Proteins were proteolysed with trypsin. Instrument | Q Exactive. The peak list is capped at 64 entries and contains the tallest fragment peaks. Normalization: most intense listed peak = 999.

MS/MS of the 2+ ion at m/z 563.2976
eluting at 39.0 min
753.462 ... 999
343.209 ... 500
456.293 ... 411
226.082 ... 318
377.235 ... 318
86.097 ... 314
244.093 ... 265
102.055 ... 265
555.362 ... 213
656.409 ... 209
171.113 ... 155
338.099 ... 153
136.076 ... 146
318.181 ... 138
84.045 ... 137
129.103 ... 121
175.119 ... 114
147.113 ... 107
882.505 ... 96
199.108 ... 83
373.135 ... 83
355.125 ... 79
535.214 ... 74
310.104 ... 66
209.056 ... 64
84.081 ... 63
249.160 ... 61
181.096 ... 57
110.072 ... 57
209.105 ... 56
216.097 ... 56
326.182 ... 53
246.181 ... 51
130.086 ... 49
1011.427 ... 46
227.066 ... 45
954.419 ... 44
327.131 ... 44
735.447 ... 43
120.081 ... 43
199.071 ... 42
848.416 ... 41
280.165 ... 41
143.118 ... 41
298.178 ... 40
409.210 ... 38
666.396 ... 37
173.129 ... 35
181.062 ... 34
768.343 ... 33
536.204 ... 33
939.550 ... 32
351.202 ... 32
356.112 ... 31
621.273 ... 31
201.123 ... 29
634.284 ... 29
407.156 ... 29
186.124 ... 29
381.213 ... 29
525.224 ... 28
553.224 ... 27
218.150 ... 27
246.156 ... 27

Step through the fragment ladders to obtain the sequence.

The precursor at m/z 563.2976 with charge 2+ has a neutral mass of 1124.581 Da.

Take water plus a proton (19.018) as the start and read the y series from the C-terminus:
y1 175.119: +156.101 = R
y2 246.156: +71.037 = A
y3 343.209: +97.053 = P
y4 456.293: +113.084 = L/I
y5 555.362: +99.069 = V
y6 656.409: +101.047 = T
y7 753.462: +97.053 = P
y8 882.505: +129.043 = E
Difference between MH+ and the last y ion: 243.08 = a mass that would fit D + Q, or E + N, or G + W

Beginning at a proton (1.007), read the b ions from the N-terminus:
b2 244.093: +243.086 = a mass that would fit D + Q, or E + N, or G + W
b3 373.135: +129.042 = E

Reading, N- to C-terminus: [243.086]EPTVLPAR (unresolved stretches are given as masses). Mass does not tell L from I, so L stands for either.

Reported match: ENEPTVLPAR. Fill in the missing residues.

Gap 243.086 -> EN (243.086)
The whole peptide comes to 1124.583 Da, against 1124.581 measured.

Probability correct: 99%
Labelled peaks: 84.045: Imm-E-18, 86.097: Imm-L/I, 102.055: a1, 171.113: internal PT-28, 173.129: internal TV-28, 175.119: y1, 181.096: internal PT-18, 199.108: internal PT, 201.123: internal TV, 216.097: a2, 226.082: b2-18, 227.066: b2-17, 244.093: b2, 246.156: y2, 280.165: internal PTV-18, 298.178: internal PTV, 326.182: y3-17, 343.209: y3, 355.125: b3-18, 356.112: b3-17, 373.135: b3, 377.235: y7^2, 456.293: y4, 553.224: b5-18, 555.362: y5, 656.409: y6, 735.447: y7-18, 753.462: y7, 882.505: y8